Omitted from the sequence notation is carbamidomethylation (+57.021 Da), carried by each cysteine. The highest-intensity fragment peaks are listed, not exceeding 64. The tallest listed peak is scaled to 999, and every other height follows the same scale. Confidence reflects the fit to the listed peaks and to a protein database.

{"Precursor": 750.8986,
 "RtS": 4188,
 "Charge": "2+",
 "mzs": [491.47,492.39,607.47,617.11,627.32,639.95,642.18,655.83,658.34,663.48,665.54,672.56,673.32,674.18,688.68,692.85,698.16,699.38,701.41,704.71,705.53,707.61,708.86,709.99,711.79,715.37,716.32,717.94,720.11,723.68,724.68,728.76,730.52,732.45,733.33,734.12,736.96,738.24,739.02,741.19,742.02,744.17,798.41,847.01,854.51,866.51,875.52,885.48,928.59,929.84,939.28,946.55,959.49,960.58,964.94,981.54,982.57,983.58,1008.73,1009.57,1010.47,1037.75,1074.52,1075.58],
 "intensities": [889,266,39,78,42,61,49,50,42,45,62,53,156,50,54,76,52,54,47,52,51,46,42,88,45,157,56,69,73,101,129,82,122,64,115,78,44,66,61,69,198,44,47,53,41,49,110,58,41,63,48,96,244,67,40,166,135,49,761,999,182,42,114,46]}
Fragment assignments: precursor-H2O(2+) 742.02; y12(2+) 715.37; y6 730.52; y9 1074.52; y8 946.55; b6 642.18; b8-H2O 866.51; y9 M+1 1075.58; y8-H2O 928.59
Candidates: {"ANQIQSELEELVK": "90%"}
Backbone bonds with an ion: 5 of 12 | Order taken from the database: N2-I4, L8-K13

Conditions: The digest was prepared with trypsin. Precursors were fragmented using CID. Fragments were measured at unit resolution, so match them within 0.5 m/z.